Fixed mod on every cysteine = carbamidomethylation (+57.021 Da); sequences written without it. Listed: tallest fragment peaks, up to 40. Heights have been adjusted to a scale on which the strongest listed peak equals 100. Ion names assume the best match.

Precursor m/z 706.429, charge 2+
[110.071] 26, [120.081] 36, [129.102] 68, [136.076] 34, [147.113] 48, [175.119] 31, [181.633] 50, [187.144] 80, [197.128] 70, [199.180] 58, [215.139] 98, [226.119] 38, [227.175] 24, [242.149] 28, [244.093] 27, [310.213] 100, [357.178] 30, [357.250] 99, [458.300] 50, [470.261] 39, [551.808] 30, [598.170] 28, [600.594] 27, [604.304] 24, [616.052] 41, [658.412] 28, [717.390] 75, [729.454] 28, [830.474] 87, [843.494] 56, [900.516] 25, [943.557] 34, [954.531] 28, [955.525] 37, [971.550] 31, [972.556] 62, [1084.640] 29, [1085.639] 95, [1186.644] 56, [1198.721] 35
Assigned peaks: 147.113 is y1, 357.250 is y3, 458.300 is y4, 658.412 is y6, 729.454 is y7, 843.494 is y8, 971.550 is y9, 1084.640 is y10, 215.139 is b2, 129.102 is y1-H2O, 954.531 is y9-NH3, 197.128 is b2-H2O, 310.213 is b3-H2O, 187.144 is a2
ID: ITILQNASITPIK
Estimated confidence: 99%
Not ruled out: none
Monoisotopic mass: 1410.8446 Da
Bonds covered: 9 of 12

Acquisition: Sample source (organism): Mus musculus. The digesting enzyme was trypsin. Tandem mass spectra were obtained on Orbitrap Eclipse by means of HCD fragmentation.